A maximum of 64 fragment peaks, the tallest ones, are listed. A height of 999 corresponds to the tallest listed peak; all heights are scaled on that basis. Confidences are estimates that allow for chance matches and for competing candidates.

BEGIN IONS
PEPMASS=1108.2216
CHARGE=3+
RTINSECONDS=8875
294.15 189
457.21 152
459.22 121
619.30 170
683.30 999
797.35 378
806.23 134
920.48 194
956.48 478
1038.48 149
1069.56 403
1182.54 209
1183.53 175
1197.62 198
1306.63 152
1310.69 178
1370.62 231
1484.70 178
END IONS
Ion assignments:
y2+: 294.15
y3+: 457.21
y5+: 683.30
y6+: 797.35
y9+: 1038.48
y11+: 1182.54
y13+: 1370.62
b9+: 956.48
b10+: 1069.56
b11+: 1197.62
b12+: 1310.69
y5-CH4SO+: 619.30
y13-CH4SO+: 1306.63
Likeliest peptide: LPATEM(ox)SPLIQLSVGSQAISTGSGALNPEYM(ox)K
Estimated confidence: 90%
Other candidates: none in contention
PTMs: oxidation on M6 and oxidation on M31
Monoisotopic mass: 3321.6472 Da
Precursor mass error: -1.3 ppm
Share of listed intensity explained: 83%
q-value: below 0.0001
From protein: Exportin-1 (CRM1, P30822)
Taxon: Saccharomyces cerevisiae
Order not fixed by the main ion series: L1-L9, S13-I19, S20-T21, G22-S23, G24-L26, P28-E29, M31-K32

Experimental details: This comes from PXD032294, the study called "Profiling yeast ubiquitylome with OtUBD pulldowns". Taxonomy: Saccharomyces cerevisiae. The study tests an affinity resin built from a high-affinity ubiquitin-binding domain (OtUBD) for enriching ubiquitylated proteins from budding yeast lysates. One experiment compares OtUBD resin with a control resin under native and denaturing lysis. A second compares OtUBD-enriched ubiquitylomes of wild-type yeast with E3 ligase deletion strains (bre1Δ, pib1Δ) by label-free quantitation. Conditions of this sample: material: whole cell lysate, affinity pulldown eluate; medium: YPD; time: mid-exponential phase. Peptides were produced with trypsin as the protease. Recorded on Q Exactive.